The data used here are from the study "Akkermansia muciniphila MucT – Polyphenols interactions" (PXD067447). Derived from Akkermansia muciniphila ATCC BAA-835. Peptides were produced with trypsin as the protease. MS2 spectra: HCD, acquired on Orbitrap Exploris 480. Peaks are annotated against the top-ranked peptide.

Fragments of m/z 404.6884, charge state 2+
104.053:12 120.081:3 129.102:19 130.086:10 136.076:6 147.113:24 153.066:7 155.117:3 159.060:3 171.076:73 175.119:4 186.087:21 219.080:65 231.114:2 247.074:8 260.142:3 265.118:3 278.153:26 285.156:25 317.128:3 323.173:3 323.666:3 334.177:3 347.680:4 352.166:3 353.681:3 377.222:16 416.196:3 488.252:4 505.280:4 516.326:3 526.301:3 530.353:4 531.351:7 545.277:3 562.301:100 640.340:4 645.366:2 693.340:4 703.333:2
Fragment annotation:
m/z 104.053: M immonium
m/z 129.102: y1-H2O+
m/z 130.086: y1-NH3+
m/z 147.113: y1+
m/z 186.087: int. GQ
m/z 219.080: a2+
m/z 247.074: b2+
m/z 260.142: y2-H2O+
m/z 278.153: y2+
m/z 285.156: int. GQV
m/z 317.128: int. MGQ
m/z 377.222: y3+
m/z 416.196: int. MGQV
m/z 488.252: y4-NH3+
m/z 505.280: y4+
m/z 545.277: y5-NH3+
m/z 562.301: y5+
m/z 693.340: y6+
Assignment: DMGQVMK
Conf.: 0.99
Calculated mass: 807.3619 Da
Explained intensity: 70%
Bond coverage: 6 of 6
Organism: Akkermansia muciniphila
Neutral mass: 807.362 Da